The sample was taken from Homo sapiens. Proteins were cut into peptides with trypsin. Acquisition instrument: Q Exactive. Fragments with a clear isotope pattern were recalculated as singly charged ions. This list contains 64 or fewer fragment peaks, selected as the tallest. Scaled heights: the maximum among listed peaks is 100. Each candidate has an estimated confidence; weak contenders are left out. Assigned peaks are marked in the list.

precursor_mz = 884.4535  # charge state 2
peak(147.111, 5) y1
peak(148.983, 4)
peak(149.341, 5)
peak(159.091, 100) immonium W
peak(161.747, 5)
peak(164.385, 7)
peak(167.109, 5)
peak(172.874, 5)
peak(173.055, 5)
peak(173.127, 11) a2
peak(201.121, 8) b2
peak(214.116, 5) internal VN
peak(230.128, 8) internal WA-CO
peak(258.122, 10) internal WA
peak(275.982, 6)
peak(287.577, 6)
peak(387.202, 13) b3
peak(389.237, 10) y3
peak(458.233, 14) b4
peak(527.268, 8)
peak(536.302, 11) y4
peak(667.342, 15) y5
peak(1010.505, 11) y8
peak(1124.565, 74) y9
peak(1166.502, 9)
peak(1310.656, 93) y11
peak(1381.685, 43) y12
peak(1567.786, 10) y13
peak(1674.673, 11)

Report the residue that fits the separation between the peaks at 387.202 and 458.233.
Between the peaks lies a gap of 71.031, matching alanine (A), for which the residue mass is 71.037.

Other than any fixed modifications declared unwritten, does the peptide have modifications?
Nope.

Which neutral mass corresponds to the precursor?
Computed: 1766.892 Da. Method: (m/z − 1.00728) × 2.

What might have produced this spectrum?
- SLWASVNETLMFLEK: near certain

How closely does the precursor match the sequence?
Referenced to the computed m/z of 884.4529, the error is +0.6 ppm.

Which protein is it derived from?
HAUS augmin-like complex subunit 6 (HAUS6, Q7Z4H7), residues 236 to 250.

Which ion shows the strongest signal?
The identity of the m/z 159.091 peak is immonium W: the immonium ion of tryptophan.